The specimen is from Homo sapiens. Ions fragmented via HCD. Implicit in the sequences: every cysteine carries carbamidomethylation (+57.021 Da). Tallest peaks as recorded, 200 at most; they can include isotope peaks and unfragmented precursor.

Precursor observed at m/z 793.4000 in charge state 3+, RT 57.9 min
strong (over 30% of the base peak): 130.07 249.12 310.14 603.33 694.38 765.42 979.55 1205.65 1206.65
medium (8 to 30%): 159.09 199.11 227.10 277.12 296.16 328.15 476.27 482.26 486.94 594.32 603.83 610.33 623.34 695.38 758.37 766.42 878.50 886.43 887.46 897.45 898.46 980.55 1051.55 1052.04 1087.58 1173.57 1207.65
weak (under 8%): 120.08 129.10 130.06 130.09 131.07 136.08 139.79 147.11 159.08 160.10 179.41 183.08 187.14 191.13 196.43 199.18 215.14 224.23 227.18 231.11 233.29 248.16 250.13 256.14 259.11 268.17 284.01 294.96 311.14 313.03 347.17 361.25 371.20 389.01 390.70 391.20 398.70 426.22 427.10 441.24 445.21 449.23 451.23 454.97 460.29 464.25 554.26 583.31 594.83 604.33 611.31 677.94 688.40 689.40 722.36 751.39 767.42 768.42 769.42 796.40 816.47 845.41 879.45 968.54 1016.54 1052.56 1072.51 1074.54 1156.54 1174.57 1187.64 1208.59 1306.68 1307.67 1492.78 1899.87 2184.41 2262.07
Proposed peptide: EFPPTSVQWTPETLAAFDLTK
Est. probability: 90%
Modified residues: none
Molecular formula: C111H164N24O34
Theoretical neutral mass: 2377.1842 Da
Intensity explained: 71%
Bonds covered: 14 of 20
Protein match: BRO1 domain-containing protein BROX (BROX, Q5VW32)
Organism: Homo sapiens
Peak annotations: 147.11 is y1 | 248.16 is y2 | 361.25 is y3 | 476.27 is y4 | 623.34 is y5 | 694.38 is y6 | 765.42 is y7 | 878.50 is y8 | 979.55 is y9 | 1205.65 is y11 | 603.33 is y11 2+ | 1492.78 is y13 | 1051.55 is y19 2+ | 277.12 is b2 | 758.37 is b7 | 886.43 is b8 | 1072.51 is b9 | 1173.57 is b10 | 129.10 is y1-H2O | 130.09 is y1-NH3 | 1187.64 is y11-H2O | 594.32 is y11-H2O 2+ | 259.11 is b2-H2O | 554.26 is b5-H2O | 1156.54 is b10-NH3 | 249.12 is a2 | 187.14 is internal TL-CO | 199.11 is internal PT | 215.14 is internal TL | 227.10 is internal PE | 296.16 is internal PPT | 310.14 is internal TPE-H2O | 328.15 is internal TPE | 441.24 is internal PETL | 482.26 is internal PPTSV | 610.33 is internal PPTSVQ | 120.08 is imm(F) | 159.09 is imm(W) | 160.10 is imm(W) isotope | 250.13 is a2 isotope | 311.14 is internal TPE-H2O isotope | 594.83 is y11-H2O 2+ isotope | 603.83 is y11 2+ isotope | 766.42 is y7 isotope | 767.42 is y7 2nd isotope | 980.55 is y9 isotope | 1052.04 is y19 2+ isotope | 1174.57 is b10 isotope | 1206.65 is y11 isotope | 1207.65 is y11 2nd isotope